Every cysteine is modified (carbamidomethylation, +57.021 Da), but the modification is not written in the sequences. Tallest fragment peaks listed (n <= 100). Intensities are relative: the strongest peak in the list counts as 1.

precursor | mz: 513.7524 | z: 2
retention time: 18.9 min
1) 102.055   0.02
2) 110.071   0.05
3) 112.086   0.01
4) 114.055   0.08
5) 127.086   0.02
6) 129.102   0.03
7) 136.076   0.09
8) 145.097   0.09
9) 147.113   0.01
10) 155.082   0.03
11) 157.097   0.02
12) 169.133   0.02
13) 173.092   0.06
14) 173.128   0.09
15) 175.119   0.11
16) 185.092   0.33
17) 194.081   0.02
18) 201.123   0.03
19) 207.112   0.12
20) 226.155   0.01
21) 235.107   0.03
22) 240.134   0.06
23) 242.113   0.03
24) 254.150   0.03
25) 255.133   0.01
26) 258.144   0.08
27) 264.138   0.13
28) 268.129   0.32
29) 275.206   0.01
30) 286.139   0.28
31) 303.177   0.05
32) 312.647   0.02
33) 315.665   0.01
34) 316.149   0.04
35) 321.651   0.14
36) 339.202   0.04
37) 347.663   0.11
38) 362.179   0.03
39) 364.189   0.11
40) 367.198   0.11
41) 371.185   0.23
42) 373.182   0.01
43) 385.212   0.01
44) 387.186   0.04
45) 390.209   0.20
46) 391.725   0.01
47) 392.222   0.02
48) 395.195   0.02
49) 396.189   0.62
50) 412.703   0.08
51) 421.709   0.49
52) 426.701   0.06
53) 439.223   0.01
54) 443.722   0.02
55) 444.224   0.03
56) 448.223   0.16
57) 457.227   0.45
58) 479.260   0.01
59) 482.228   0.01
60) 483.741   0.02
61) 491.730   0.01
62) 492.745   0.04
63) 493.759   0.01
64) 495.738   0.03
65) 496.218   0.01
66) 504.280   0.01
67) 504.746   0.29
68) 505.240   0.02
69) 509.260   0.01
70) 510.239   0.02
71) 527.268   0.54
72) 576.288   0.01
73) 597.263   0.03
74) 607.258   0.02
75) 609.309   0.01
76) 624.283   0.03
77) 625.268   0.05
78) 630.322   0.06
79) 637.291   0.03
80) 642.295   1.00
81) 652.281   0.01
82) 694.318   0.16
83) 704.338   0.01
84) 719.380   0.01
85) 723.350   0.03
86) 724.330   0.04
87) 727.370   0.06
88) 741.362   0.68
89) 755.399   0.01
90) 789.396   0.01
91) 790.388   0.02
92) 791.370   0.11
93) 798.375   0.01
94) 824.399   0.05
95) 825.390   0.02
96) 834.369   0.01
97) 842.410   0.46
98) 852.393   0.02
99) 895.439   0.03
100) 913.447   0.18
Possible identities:
1. [Acetyl]-AATVDHSQR [99%]
Modified residues: acetylation on the N-terminus | Formula: C41H67N15O16 | Theoretical neutral mass: 1025.4890 Da | Precursor error: +1.2 ppm | Bond coverage: 8 of 8 | From protein: CCR4-NOT transcription complex subunit 7 (CNOT7, Q9UIV1) | Location: 3-11 | Protein's organism: Homo sapiens | Measured neutral mass: 1025.490 Da | Residues whose order the peaks leave open: none
Peak identities: imm H at 110.071 | imm R-NH3 at 112.086 | b1 at 114.055 | internal-AT-CO at 145.097 | internal-AT-H2O at 155.082 | a2 at 157.097 | internal-AT at 173.092 | internal-TV-CO at 173.128 | y1 at 175.119 | b2 at 185.092 | internal-TV at 201.123 | y4-H2O++ at 255.133 | a3 at 258.144 | y4++ at 264.138 | b3-H2O at 268.129 | b3 at 286.139 | y2 at 303.177 | y5-H2O++ at 312.647 | internal-TVD at 316.149 | y5++ at 321.651 | y6-H2O++ at 362.179 | b4-H2O at 367.198 | y6++ at 371.185 | y3-NH3 at 373.182 | b4 at 385.212 | internal-ATVD at 387.186 | y3 at 390.209 | y7-H2O++ at 412.703 | y7++ at 421.709 | y8-H2O++ at 448.223 | y8++ at 457.227 | b5-H2O at 482.228 | parent-H2O++ at 504.746 | parent-NH3++ at 505.240 | y4-H2O at 509.260 | y4-NH3 at 510.239 | y4 at 527.268 | y5-H2O at 624.283 | y5-NH3 at 625.268 | b6 at 637.291 | y5 at 642.295 | y6-H2O at 723.350 | b7 at 724.330 | y6 at 741.362 | y7-H2O at 824.399 | y7-NH3 at 825.390 | b8-H2O at 834.369 | y7 at 842.410 | y8-H2O at 895.439 | y8 at 913.447

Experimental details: Sample origin: Homo sapiens. Fragmentation mode: HCD.